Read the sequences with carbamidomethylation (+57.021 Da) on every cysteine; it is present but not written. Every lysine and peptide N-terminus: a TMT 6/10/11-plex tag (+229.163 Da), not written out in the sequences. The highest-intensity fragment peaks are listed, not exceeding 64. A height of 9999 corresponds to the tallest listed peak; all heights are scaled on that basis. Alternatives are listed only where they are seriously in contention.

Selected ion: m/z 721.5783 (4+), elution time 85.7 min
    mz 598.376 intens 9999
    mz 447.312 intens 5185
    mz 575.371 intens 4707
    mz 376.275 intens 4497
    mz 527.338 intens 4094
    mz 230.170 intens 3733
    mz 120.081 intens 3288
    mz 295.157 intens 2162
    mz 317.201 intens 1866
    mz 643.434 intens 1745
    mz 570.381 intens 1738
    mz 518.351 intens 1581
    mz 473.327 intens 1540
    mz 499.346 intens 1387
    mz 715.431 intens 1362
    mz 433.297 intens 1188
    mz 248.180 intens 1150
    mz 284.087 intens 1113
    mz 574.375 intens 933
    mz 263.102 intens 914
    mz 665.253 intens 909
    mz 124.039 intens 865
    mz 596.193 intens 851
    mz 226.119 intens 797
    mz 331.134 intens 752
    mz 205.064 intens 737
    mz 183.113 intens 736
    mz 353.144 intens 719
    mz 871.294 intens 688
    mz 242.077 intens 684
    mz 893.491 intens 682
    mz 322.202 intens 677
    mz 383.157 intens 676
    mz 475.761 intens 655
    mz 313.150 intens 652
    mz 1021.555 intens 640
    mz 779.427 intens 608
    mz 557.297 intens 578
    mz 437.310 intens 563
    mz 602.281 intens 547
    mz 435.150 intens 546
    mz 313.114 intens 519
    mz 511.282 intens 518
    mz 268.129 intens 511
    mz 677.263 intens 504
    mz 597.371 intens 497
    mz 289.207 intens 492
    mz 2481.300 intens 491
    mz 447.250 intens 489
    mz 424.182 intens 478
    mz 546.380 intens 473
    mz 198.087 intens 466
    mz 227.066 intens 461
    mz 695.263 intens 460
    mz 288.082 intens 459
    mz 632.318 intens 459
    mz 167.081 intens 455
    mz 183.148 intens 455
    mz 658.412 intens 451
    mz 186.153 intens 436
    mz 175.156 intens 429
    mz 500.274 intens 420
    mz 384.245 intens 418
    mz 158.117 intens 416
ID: SPLAPS[Phospho]EGAGS[Phospho]DVFDGDLGM[Oxidation]GAAK
Conf.: 90%
Modifications: phosphorylation on S6, phosphorylation on S11 and oxidation on M20 | Chemical formula: C111[13C]8H191N27[15N]2O47P2S | Calculated mass: 2882.2852 Da | Precursor error: -0.4 ppm | Matched intensity: 62% | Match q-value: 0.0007 | Taxon: Homo sapiens
Assigned peaks:
    mz 598.376 intens 9999 (b4)
    mz 447.312 intens 5185 (y2)
    mz 575.371 intens 4707 (y4)
    mz 376.275 intens 4497 (y1)
    mz 527.338 intens 4094 (b3)
    mz 230.170 intens 3733 (whole tag)
    mz 120.081 intens 3288 (immonium F)
    mz 295.157 intens 2162 (unassigned)
    mz 317.201 intens 1866 (b1)
    mz 643.434 intens 1745 (unassigned)
    mz 570.381 intens 1738 (a4)
    mz 518.351 intens 1581 (y3)
    mz 473.327 intens 1540 (unassigned)
    mz 499.346 intens 1387 (a3)
    mz 715.431 intens 1362 (y6-CH4SO)
    mz 433.297 intens 1188 (unassigned)
    mz 248.180 intens 1150 (unassigned)
    mz 284.087 intens 1113 (unassigned)
    mz 574.375 intens 933 (unassigned)
    mz 263.102 intens 914 (internal FD)
    mz 665.253 intens 909 (unassigned)
    mz 124.039 intens 865 (unassigned)
    mz 596.193 intens 851 (unassigned)
    mz 226.119 intens 797 (unassigned)
    mz 331.134 intens 752 (unassigned)
    mz 205.064 intens 737 (internal GM[Oxidation])
    mz 183.113 intens 736 (unassigned)
    mz 353.144 intens 719 (unassigned)
    mz 871.294 intens 688 (unassigned)
    mz 242.077 intens 684 (unassigned)
    mz 893.491 intens 682 (b7-H3PO4)
    mz 322.202 intens 677 (unassigned)
    mz 383.157 intens 676 (unassigned)
    mz 475.761 intens 655 (unassigned)
    mz 313.150 intens 652 (unassigned)
    mz 1021.555 intens 640 (b9-H3PO4)
    mz 779.427 intens 608 (y6)
    mz 557.297 intens 578 (unassigned)
    mz 437.310 intens 563 (unassigned)
    mz 602.281 intens 547 (unassigned)
    mz 435.150 intens 546 (internal FDGD)
    mz 313.114 intens 519 (unassigned)
    mz 511.282 intens 518 (unassigned)
    mz 268.129 intens 511 (unassigned)
    mz 677.263 intens 504 (unassigned)
    mz 597.371 intens 497 (unassigned)
    mz 289.207 intens 492 (a1)
    mz 2481.300 intens 491 (unassigned)
    mz 447.250 intens 489 (unassigned)
    mz 424.182 intens 478 (unassigned)
    mz 546.380 intens 473 (unassigned)
    mz 198.087 intens 466 (unassigned)
    mz 227.066 intens 461 (unassigned)
    mz 695.263 intens 460 (unassigned)
    mz 288.082 intens 459 (internal DGD)
    mz 632.318 intens 459 (unassigned)
    mz 167.081 intens 455 (unassigned)
    mz 183.148 intens 455 (unassigned)
    mz 658.412 intens 451 (y5-CH4SO)
    mz 186.153 intens 436 (unassigned)
    mz 175.156 intens 429 (unassigned)
    mz 500.274 intens 420 (unassigned)
    mz 384.245 intens 418 (unassigned)
    mz 158.117 intens 416 (unassigned)

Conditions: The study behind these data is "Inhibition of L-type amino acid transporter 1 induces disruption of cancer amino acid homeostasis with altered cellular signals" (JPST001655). Species sampled: Homo sapiens. Recorded for this sample: material: biliary tract cancer cells; strain: KKU-100; time: 15 min; extract: Fe(III)-IMAC phosphopeptide enrichment. Digestion: trypsin. Note that the instrument was Q Exactive.